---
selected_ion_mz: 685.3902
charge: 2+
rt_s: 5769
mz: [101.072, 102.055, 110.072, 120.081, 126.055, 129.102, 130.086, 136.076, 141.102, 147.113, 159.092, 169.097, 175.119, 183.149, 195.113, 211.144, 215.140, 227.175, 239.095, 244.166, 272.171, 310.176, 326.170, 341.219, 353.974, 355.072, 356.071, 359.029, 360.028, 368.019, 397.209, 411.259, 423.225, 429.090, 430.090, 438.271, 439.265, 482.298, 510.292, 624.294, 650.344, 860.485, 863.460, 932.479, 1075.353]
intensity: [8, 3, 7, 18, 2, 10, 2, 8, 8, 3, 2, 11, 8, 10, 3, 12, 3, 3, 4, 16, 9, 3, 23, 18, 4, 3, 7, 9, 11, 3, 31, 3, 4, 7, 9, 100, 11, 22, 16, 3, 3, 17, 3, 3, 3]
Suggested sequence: APLDIPIPDPPPK
Assignment confidence: almost certain, 99%
Runners-up: n/a
Molecular formula: C65H104N14O18
Theoretical neutral mass: 1368.7653 Da
Precursor mass error: +0.4 ppm
Explained intensity: 66%
Bonds covered: 8 of 12
Source protein: Proteasome activator complex subunit 2 (PSME2, Q9UL46)
Location: 62-74
Protein's organism: Homo sapiens
Marked peaks:
  129.10 y1-H2O
  130.09 y1-NH3
  141.10 a2
  147.11 y1
  169.10 b2
  183.15 internal PL-CO
  195.11 internal PP
  211.14 internal PL
  244.17 y2
  326.17 internal PLD
  341.22 y3
  397.21 b4
  423.23 internal PIPD
  438.27 y4
  482.30 a5
  510.29 b5
  650.34 y6
  860.49 y8

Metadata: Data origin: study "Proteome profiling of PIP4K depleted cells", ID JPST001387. Species of origin: Homo sapiens. Sample conditions: strain: U2OS; material: cells. The protease used was trypsin. Mass spectrometer: Q Exactive.